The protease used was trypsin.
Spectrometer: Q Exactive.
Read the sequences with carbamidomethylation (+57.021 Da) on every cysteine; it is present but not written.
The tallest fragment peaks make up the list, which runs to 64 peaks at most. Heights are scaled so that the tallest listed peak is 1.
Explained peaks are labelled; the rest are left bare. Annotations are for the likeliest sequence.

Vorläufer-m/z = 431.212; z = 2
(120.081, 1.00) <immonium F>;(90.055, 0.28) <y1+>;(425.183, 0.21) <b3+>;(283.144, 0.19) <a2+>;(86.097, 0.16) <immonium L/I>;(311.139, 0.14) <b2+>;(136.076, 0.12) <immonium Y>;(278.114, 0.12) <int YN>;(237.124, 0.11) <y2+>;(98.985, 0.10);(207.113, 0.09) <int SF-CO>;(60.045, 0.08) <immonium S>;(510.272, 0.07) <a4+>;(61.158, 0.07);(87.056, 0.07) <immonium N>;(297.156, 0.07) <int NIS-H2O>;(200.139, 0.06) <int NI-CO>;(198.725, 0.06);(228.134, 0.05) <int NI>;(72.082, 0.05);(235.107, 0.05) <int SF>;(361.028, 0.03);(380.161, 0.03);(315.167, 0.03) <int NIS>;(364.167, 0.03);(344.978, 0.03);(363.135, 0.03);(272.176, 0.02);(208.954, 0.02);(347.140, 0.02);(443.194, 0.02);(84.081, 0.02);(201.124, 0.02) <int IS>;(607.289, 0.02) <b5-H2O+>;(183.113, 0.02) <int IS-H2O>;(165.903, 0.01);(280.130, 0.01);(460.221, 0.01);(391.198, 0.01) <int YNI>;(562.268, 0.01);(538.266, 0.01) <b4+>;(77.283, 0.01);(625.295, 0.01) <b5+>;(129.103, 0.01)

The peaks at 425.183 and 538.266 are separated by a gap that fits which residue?
Gap of 113.083 observed, consistent with residue mass 113.084 for leucine or isoleucine (L/I).

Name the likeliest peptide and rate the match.
FYNISFA
Confidence: 98%